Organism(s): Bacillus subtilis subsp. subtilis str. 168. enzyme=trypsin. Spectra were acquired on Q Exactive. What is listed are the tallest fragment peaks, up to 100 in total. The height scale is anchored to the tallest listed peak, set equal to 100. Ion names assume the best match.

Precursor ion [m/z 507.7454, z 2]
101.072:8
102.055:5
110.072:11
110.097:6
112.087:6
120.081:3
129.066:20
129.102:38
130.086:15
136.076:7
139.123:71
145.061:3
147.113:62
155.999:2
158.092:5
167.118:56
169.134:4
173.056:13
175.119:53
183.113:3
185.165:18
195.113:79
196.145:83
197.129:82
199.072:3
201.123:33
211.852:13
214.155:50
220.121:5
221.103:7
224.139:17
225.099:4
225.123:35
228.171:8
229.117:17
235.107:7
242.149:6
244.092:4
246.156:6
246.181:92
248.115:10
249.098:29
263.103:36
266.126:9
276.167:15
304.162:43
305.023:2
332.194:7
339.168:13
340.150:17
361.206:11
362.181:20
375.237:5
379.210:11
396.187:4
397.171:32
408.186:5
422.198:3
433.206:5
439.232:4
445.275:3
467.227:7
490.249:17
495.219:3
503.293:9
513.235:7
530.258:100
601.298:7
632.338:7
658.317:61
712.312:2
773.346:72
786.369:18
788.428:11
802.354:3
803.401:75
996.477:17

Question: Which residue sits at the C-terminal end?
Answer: The residue is arginine (R).

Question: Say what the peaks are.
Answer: 101.072 -> a(1), 102.055 -> immonium E, 112.087 -> immonium R-17, 158.092 -> y(1)-17, 175.119 -> y(1), 214.155 -> a(2), 224.139 -> b(2)-18, 225.123 -> b(2)-17, 242.149 -> b(2), 244.092 -> int DGA, 304.162 -> y(2), 339.168 -> b(3)-18, 340.150 -> b(3)-17, 396.187 -> b(4)-18, 397.171 -> b(4)-17, 433.206 -> y(3), 467.227 -> b(5)-18, 513.235 -> y(4)-17, 530.258 -> y(4), 601.298 -> y(5), 658.317 -> y(6), 773.346 -> y(7)

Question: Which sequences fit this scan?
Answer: QIDGAPEER (confident)

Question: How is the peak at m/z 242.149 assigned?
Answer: The signal at m/z 242.149 corresponds to b(2), namely the first 2 residues (QI), charge 1+.

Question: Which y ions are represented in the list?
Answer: y1, y2, y3, y4, y5, y6 and y7.

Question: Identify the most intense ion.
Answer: The peak at m/z 530.258 comes from y(4), that is, the last 4 residues (PEER), charge 1+.